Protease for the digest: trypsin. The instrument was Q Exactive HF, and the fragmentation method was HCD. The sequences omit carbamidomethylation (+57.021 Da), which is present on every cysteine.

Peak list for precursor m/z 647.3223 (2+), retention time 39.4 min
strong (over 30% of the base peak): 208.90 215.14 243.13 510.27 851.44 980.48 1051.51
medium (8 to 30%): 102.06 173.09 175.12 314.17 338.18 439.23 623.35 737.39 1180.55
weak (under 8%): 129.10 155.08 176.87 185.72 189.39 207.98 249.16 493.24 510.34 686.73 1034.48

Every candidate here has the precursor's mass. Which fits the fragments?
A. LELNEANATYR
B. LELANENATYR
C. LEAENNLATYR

Final answer: C, LEAENNLATYR. Matches (b and y ions) = 7 for A, 7 for B and 12 for C.

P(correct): 0.99
Assigned peaks: 102.06: immonium E, 155.08: internal AT-H2O, 173.09: internal AT, 175.12: y1, 215.14: a2, 243.13: b2, 314.17: b3, 338.18: y2, 439.23: y3, 493.24: y4-NH3, 510.27: y4, 623.35: y5, 737.39: y6, 851.44: y7, 980.48: y8, 1034.48: y9-NH3, 1051.51: y9, 1180.55: y10